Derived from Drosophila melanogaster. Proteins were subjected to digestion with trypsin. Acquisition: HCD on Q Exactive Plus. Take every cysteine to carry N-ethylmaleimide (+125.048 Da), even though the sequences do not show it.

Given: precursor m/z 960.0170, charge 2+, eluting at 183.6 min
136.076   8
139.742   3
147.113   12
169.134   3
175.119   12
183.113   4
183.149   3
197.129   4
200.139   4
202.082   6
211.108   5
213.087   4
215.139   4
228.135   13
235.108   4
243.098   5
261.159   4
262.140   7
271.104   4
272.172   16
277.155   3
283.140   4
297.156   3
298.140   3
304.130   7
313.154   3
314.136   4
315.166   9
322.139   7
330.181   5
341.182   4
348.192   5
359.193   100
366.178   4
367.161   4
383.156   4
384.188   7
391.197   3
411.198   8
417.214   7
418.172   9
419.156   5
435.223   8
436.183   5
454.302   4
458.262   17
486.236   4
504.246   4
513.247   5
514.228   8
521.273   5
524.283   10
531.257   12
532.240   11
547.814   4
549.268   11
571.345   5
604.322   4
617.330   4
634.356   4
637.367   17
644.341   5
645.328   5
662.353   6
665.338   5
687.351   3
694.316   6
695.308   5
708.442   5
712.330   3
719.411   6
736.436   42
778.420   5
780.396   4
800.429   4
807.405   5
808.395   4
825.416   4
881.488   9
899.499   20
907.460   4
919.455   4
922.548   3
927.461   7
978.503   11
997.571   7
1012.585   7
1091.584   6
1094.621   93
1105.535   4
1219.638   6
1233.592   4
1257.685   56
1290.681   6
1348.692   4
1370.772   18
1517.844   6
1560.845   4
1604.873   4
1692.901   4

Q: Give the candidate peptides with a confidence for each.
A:
- LNSSFIYPGQQLLVPDK 99%

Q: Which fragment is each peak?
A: y1+ 147.113 | y2+ 262.140 | y3+ 359.193 | y4+ 458.262 | y5+ 571.345 | y9+ 997.571 | y10+ 1094.621 | y10++ 547.814 | y11+ 1257.685 | y12+ 1370.772 | y13+ 1517.844 | y14+ 1604.873 | b2+ 228.135 | b3+ 315.166 | b5+ 549.268 | b6+ 662.353 | b7+ 825.416 | b12+ 1348.692 | b14+ 1560.845 | y3-H2O+ 341.182 | b2-NH3+ 211.108 | b3-H2O+ 297.156 | b3-NH3+ 298.140 | b4-H2O+ 384.188 | b5-H2O+ 531.257 | b5-NH3+ 532.240 | b6-H2O+ 644.341 | b6-NH3+ 645.328 | b7-H2O+ 807.405 | b7-NH3+ 808.395 | a2+ 200.139 | a5+ 521.273 | a6+ 634.356 | int. VP-CO 169.134 | int. VP 197.129 | int. NS 202.082 | int. PD 213.087 | int. SF 235.108 | int. FI 261.159 | int. IY 277.155 | int. PGQ 283.140 | int. SSF-H2O 304.130 | int. SSF 322.139 | int. SFI-H2O 330.181 | int. SFI 348.192 | int. PGQQ 411.198 | int. SSFI 435.223 | int. NSSF 436.183 | int. QLLV 454.302 | int. PGQQL 524.283 | int. PGQQLL 637.367 | immonium Y 136.076

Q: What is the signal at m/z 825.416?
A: You are looking at b7+ at m/z 825.416, which corresponds to the first 7 residues (LNSSFIY), charge 1+.

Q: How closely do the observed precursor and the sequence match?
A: -0.3 ppm, based on a calculated m/z of 960.0173.

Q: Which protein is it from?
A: Oxidation resistance protein 1 (mtd, A0A0B4K620), residues 357 to 373 (other genes whose proteins hold it: 3).